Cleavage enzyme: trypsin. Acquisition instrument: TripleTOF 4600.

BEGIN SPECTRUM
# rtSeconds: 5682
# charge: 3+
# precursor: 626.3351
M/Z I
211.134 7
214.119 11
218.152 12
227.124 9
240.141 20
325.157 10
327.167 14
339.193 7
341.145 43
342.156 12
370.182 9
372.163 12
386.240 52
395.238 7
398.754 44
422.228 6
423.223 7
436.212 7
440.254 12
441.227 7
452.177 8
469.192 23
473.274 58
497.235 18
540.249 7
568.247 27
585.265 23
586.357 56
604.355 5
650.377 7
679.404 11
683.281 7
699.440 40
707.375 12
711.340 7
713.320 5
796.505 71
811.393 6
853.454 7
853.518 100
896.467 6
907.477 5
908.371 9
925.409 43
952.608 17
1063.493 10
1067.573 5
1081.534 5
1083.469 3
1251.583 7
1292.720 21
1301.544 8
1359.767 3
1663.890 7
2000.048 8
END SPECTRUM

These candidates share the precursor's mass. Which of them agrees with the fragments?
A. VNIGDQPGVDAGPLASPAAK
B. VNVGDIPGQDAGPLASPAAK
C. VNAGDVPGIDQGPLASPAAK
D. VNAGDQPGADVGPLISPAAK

VNAGDQPGADVGPLISPAAK, choice D. Counting the matched b and y ions gives 5 for A, 5 for B, 5 for C and 13 for D.

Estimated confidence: 0.99
Fragment matches: y(9)+ at 853.518, y(8)+ at 796.505, y(5)+ at 473.274, y(6)+ at 586.357, y(4)+ at 386.240, y(8)++ at 398.754, internal DQP at 341.145, b(10)+ at 925.409, y(7)+ at 699.440, b(6)-NH3+ at 568.247, b(6)+ at 585.265, y(14)+ at 1292.720, internal PGADVG at 497.235, internal SPAA at 327.167, y(2)+ at 218.152, b(2)+ at 214.119, b(12)-H2O+ at 1063.493, b(10)-NH3+ at 908.371, y(18)+ at 1663.890